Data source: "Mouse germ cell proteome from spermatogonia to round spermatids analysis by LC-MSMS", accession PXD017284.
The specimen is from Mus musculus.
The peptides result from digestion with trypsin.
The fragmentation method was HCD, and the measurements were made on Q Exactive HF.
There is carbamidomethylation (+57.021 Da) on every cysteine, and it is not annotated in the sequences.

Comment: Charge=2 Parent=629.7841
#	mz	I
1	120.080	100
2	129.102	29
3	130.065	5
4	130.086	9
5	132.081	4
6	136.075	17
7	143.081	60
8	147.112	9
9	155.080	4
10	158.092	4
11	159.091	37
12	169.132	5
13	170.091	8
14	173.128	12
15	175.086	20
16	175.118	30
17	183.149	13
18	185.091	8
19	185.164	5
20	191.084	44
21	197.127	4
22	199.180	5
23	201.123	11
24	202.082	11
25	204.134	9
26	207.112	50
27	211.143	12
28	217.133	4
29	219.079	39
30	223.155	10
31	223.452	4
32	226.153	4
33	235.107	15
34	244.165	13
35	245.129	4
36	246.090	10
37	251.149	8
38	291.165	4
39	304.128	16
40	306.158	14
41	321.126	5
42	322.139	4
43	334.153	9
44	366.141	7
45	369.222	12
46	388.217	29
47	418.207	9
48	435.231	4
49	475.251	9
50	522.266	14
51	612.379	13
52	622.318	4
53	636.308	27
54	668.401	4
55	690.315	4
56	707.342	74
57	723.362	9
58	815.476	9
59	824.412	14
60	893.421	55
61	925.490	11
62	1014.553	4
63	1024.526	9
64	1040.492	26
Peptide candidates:
#1 SMFWANSPYR	0.99
Modifications: none
Elemental formula: C58H79N15O15S
Monoisotopic mass: 1257.5601 Da
Bond coverage: 7 of 9
Protein match: Protein transport protein Sec16A (Sec16a, E9QAT4)
Organism: Mus musculus
Observed mass: 1257.554 Da
Residues the ladder does not order: S1-M2, P8-Y9
Assigned peaks:
120.080	F immonium
707.342	y6
893.421	y7
191.084	a2
219.079	b2
159.091	W immonium
175.118	y1
636.308	y5
1040.492	y8
136.075	Y immonium
522.266	y4
306.158	internal FW-28
202.082	internal NS
418.207	y3-17
334.153	internal FW
185.091	internal SP
366.141	b3
690.315	y6-17
435.231	y3
158.092	y1-17